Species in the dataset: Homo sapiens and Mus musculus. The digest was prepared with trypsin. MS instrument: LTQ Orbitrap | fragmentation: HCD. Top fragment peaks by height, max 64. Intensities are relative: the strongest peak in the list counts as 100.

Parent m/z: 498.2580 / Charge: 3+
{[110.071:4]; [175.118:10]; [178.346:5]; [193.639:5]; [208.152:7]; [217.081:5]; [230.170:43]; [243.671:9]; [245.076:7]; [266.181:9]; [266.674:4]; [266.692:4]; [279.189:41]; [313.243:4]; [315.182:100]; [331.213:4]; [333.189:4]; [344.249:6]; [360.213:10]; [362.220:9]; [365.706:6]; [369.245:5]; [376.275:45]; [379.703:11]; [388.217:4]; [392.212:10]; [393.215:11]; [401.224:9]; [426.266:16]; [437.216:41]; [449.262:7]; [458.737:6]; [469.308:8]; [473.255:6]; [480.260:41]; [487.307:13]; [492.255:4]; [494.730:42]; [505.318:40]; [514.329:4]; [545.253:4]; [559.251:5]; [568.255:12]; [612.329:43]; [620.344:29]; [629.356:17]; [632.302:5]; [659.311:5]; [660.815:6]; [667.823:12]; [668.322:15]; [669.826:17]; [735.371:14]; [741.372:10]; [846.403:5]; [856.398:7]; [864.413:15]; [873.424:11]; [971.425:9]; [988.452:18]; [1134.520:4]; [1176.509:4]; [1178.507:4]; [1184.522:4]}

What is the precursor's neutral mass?
M = (m/z − 1.00728) × 3 = 1491.752 Da.

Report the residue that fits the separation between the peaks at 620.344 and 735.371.
Here the gap is 115.027, a match for aspartate (D) with its residue mass of 115.027.

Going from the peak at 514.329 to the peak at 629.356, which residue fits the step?
Difference 115.027, in line with aspartate (D) (residue mass 115.027).

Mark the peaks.
- y1 +K[TMT6plex], 376.275
- y2 +E, 505.318
- y3 +D, 620.344
- y4 +D, 735.371
- y5 +E, 864.413
- b1 2+ +[TMT6plex]-R, 193.639
- b3 +GA, 514.329
- b4 +D, 629.356
- b4 2+, 315.182
- b5 2+ +E, 379.703
- b6 +D, 873.424
- b6 2+, 437.216
- b7 +D, 988.452
- b7 2+, 494.730
- b8 2+ +E, 559.251
- y2-H2O, 487.307
- y5-H2O, 846.403
- y8-H2O 2+, 545.253
- b2-NH3, 426.266
- b4-NH3, 612.329
- b5-NH3, 741.372
- b6-NH3, 856.398
- b7-NH3, 971.425
- p-H2O 3+, 492.255
- int DE-CO, 217.081
- int DE, 245.076
- cleaved tag, 230.170

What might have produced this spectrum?
[TMT6plex]-RGADEDDEK[TMT6plex]
Certainty: 99%

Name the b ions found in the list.
b1, b3, b4, b5, b6, b7 and b8.

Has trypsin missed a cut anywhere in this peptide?
Uncut after R1; total 1.

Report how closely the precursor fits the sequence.
Error -3.3 ppm vs. calculated m/z 498.2596.

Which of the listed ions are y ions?
y1, y2, y3, y4 and y5.